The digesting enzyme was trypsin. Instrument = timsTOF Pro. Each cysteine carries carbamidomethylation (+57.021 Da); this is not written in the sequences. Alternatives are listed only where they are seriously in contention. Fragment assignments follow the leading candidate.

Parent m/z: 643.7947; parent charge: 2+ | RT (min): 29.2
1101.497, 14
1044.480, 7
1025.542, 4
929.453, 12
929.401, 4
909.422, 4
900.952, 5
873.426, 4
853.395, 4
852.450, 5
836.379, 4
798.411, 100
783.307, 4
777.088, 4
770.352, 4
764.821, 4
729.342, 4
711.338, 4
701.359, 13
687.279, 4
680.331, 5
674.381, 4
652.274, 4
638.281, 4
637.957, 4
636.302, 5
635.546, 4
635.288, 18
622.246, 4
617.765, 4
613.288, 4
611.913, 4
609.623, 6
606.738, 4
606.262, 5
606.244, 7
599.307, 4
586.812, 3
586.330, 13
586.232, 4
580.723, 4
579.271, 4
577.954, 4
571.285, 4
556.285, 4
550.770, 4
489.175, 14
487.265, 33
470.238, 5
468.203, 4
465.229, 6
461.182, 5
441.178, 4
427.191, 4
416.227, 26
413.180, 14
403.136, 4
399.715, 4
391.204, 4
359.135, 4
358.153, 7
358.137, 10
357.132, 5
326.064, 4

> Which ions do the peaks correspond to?
m/z 416.227: y4
m/z 487.265: y5 +A
m/z 586.330: y6 +V
m/z 701.359: y7 +D
m/z 798.411: y8 +P
m/z 399.715: y8^2+
m/z 929.453: y9 +M
m/z 465.229: y9^2+
m/z 1044.480: y10 +D
m/z 1101.497: y11 +G
m/z 358.137: b4
m/z 489.175: b5 +M
m/z 586.232: b6 +P
m/z 470.238: y5-NH3
m/z 783.307: b8-NH3
m/z 461.182: a5
m/z 635.288: p-NH3^2+

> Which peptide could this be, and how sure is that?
{"NAGDMPDVAPSGR": "99%"}

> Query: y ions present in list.
y4, y5, y6, y7, y8, y9, y10 and y11.

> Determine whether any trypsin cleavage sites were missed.
It has none.

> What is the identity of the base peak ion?
For m/z 798.411, the assignment is y8: the last 8 residues (PDVAPSGR), charge 1+.

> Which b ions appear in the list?
b4, b5 and b6.